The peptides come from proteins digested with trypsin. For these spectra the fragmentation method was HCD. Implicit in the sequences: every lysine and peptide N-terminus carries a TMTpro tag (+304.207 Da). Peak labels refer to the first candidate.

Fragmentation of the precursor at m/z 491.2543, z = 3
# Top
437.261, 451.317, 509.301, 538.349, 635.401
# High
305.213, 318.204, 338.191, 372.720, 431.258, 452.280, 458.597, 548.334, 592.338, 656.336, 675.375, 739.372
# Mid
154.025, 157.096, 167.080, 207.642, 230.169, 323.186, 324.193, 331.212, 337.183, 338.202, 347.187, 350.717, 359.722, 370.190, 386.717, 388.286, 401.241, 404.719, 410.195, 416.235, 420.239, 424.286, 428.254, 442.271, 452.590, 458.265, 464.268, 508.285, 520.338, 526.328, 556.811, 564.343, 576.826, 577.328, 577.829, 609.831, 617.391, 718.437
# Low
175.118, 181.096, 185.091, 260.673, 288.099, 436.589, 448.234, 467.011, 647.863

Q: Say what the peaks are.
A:
b2	509.301
y2	538.349
y1	451.317
y3	635.401
b1	452.280
b4-H3PO4	739.372
y3++	318.204
b3	656.336
b3-CH4SO	592.338
prec-H3PO4+++	458.597
whole tag	305.213
y4-H3PO4++	359.722
y4-H3PO4	718.437
a1	424.286
y3-H2O	617.391
y2-H2O	520.338
internal-PS-CO	157.096
internal-PS-H2O	167.080
internal-PS	185.091
y2-H2O++	260.673

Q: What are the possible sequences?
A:
#1 FGM[Oxidation]T[Phospho]PSK: 99%